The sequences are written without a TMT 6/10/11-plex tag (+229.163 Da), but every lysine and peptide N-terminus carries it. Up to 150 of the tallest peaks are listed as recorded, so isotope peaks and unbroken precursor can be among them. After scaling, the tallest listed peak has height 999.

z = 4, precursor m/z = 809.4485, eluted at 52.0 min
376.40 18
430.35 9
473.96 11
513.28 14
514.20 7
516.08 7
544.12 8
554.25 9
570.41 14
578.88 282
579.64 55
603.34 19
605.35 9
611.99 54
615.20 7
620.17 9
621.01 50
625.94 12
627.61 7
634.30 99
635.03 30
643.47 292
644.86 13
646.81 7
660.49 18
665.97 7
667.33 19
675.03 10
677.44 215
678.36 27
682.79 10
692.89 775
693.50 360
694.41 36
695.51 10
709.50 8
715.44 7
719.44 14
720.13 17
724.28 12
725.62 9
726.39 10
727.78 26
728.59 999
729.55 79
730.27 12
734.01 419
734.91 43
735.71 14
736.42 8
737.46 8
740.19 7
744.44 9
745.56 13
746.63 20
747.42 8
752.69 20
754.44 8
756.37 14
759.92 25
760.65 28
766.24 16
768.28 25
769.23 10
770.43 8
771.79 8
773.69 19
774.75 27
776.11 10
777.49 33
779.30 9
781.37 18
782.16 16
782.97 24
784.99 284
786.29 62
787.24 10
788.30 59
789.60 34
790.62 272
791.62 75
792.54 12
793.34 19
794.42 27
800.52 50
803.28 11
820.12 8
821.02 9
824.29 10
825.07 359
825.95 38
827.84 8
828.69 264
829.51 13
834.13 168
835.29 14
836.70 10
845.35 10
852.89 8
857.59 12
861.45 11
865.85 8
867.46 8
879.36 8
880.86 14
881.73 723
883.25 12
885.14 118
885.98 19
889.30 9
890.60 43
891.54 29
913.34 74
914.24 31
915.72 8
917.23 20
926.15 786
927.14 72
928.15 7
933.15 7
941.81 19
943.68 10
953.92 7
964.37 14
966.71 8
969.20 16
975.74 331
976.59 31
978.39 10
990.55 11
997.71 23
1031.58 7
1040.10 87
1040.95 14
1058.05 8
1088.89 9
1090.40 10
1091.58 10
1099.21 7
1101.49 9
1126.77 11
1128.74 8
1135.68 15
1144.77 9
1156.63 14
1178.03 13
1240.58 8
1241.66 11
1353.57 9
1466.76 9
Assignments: y8++ (578.88), y10++ +VE (692.89), y11++ +A (728.59), y12++ +L (784.99), y13++ +S (828.69), y14++ +L (885.14), b5+ (913.34), b9++ (677.44), b10++ +L (734.01), b11++ +L (790.62), b12++ +S (834.13), b13++ +L (890.60), b14++ +A (926.15), b15++ +V (975.74), b16++ +E (1040.10), b3-H2O+ (634.30), b12-H2O++ (825.07), b13-H2O++ (881.73), y9++ or y3-NH3+ (643.47), b5+ M+1 (914.24)
Possible identities:
* M(ox)FQNFPTELLLSLAVEPLTANFHK: very strong
Mods: oxidation on M1 | Calculated monoisotopic mass: 3233.7564 Da | Precursor error: +2.6 ppm | Protein: Gamma-glutamyl hydrolase (GGH, Q92820) | Residues: 173-196

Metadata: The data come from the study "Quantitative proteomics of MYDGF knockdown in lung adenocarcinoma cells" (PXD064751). The sample derives from Homo sapiens. The proteins were cleaved with trypsin. Fragment spectra were generated by CID and measured on Orbitrap Fusion Lumos. MS2 resolution: low (0.5 m/z tolerance).